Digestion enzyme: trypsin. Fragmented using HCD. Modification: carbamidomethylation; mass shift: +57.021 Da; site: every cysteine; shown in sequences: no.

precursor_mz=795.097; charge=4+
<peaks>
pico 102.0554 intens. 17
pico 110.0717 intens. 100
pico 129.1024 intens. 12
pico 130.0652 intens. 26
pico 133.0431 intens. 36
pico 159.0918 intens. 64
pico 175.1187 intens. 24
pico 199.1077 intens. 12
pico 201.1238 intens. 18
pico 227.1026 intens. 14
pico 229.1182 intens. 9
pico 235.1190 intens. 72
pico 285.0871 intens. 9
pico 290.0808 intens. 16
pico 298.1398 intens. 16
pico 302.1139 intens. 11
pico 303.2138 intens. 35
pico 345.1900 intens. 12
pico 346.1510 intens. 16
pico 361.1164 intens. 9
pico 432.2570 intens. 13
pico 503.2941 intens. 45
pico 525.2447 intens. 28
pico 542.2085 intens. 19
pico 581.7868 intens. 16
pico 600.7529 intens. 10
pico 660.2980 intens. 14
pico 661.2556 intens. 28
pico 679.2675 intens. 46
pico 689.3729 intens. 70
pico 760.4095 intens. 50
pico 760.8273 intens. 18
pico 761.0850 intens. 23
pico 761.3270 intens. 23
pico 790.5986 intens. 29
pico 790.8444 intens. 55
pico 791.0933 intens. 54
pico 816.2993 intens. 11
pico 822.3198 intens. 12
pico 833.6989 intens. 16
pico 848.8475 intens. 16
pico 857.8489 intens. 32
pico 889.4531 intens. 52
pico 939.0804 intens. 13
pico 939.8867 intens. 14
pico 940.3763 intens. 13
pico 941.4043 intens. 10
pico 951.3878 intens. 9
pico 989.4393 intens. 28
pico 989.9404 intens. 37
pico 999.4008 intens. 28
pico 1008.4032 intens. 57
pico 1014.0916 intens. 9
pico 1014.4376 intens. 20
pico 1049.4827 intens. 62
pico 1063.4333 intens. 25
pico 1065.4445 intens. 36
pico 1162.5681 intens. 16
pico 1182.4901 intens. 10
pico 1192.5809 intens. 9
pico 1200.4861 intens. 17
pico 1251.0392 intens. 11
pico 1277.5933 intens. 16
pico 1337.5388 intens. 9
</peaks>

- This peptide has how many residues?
  26 residues.

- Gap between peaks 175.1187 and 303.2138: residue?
  Gap 128.0951: lysine (K), residue mass 128.0950.

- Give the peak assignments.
  175.1187 (y1 +R); 303.2138 (y2 +K); 432.2570 (y3 +E); 503.2941 (y4 +A); 689.3729 (y5 +W); 345.1900 (y5^2+); 760.4095 (y6 +A); 889.4531 (y7 +E); 1049.4827 (y8 +C); 525.2447 (y8^2+); 1162.5681 (y9 +I); 581.7868 (y9^2+); 1277.5933 (y10 +D); 989.4393 (y15^2+); 833.6989 (y20^3+); 760.8273 (y25^4+); 235.1190 (b2 +HP); 679.2675 (b6); 1063.4333 (b10); 1200.4861 (b11 +H); 600.7529 (b11^2+); 857.8489 (b15^2+); 1008.4032 (b17^2+ +WD); 346.1510 (b3-H2O); 661.2556 (b6-H2O); 1182.4901 (b11-H2O); 848.8475 (b15-H2O^2+); 999.4008 (b17-H2O^2+); 790.5986 (parent-H2O^4+); 790.8444 (parent-NH3^4+); 199.1077 (internal PE-CO); 201.1238 (internal DI-CO); 227.1026 (internal PE); 229.1182 (internal DI); 290.0808 (internal CE); 298.1398 (internal PEA); 302.1139 (internal WD); 361.1164 (internal CEA); 542.2085 (internal PEAED); 102.0554 (immonium E); 110.0717 (immonium H); 133.0431 (immonium C(cam)); 159.0918 (immonium W); 761.0850 (y25^4+ isotope); 791.0933 (parent-NH3^4+ isotope); 989.9404 (y15^2+ isotope)

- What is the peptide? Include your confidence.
  HPEAEDPSAEHPWCAWDICEAWAEKR
Posterior probability: 0.99